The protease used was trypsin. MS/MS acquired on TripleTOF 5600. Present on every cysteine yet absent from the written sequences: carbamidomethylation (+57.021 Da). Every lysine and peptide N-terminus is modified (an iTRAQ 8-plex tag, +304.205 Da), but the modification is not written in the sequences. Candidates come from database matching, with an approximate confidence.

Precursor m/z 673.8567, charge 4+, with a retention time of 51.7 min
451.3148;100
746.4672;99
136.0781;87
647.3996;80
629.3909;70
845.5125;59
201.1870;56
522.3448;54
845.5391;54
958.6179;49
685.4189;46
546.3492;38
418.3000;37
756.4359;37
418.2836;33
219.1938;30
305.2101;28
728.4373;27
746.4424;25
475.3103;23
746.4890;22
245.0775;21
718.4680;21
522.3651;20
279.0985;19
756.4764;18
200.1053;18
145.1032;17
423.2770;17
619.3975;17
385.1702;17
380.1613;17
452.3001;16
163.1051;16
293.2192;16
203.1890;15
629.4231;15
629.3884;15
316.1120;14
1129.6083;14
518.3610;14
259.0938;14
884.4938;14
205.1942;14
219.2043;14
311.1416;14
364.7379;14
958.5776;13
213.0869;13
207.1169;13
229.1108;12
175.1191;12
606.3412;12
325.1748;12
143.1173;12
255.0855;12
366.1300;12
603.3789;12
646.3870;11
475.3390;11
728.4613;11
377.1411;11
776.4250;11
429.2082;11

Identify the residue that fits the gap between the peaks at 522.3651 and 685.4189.
The peaks are 163.0538 apart, matching tyrosine (Y) with residue mass 163.0633.

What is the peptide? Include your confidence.
LGATVVLIGDSYDEAQAYAK (confidence 99%)

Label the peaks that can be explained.
451.3148 (y1), 522.3651 (y2), 685.4189 (y3), 884.4938 (y5), 418.3000 (b1), 475.3103 (b2), 546.3492 (b3), 647.3996 (b4), 746.4672 (b5), 845.5391 (b6), 958.6179 (b7), 629.3909 (b4-H2O), 728.4613 (b5-H2O), 518.3610 (a3), 718.4680 (a5), 245.0775 (int(DE)), 279.0985 (int(YD)), 316.1120 (int(DEA)), 366.1300 (int(DSY)), 136.0781 (immonium Y), 305.2101 (intact tag)

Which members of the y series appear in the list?
y1, y2, y3 and y5.

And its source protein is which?
Threonine dehydratase (Ahy_A02g005563, A0A445E735), residues 233 to 252.